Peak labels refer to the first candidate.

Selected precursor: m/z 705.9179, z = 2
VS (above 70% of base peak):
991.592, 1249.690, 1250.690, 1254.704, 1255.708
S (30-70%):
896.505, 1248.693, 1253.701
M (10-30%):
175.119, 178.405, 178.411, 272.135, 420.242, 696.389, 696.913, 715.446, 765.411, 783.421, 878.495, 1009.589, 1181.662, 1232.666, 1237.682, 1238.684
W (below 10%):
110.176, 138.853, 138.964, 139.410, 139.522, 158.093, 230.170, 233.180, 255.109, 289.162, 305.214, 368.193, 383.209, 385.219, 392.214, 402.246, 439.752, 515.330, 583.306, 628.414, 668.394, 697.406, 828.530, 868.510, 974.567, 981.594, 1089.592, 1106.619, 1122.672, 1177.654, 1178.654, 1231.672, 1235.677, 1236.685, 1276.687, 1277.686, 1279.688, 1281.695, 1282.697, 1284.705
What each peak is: 991.592 [y8]; 896.505 [b5]; 175.119 [y1]; 420.242 [b1]; 1009.589 [b6]; 783.421 [b4]; 765.411 [b4-H2O]; 696.913 [precursor-H2O²⁺]; 272.135 [y2-NH3]; 878.495 [b5-H2O]; 715.446 [y6]; 696.389 [b3]; 697.406 [precursor-NH3²⁺]; 828.530 [y7]; 1122.672 [b7]; 583.306 [b2]; 402.246 [y3]; 385.219 [y3-NH3]; 515.330 [y4]; 289.162 [y2]; 868.510 [a5]; 628.414 [y5]; 974.567 [y8-NH3]; 158.093 [y1-NH3]; 668.394 [a3]; 305.214 [whole tag]; 981.594 [a6]
Hits:
1) (tmtpro)-DYLSLILNR: 99%
PTMs: a TMTpro tag on the N-terminus; Chemical formula: C58[13C]7H108N14[15N]2O18; Matched intensity: 34%; From protein: Albumin (ALB, P02769); Position in protein: 474-482; Measured neutral mass: 1409.821 Da; Specificity: one end was not made by the enzyme

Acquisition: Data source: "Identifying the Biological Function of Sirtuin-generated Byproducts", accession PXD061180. Material from Homo sapiens was analysed. Sample conditions: strain: HCT116; material: cell lysate; extract: soluble fraction after 48-58 °C heat gradient; multiplexed treatments: water control, O-acetyl-ADP-ribose, ADP-ribose, nicotinamide, NAD, AMP (1 mM each). Proteolysis: trypsin. Run on Orbitrap Fusion Lumos, fragmented with HCD.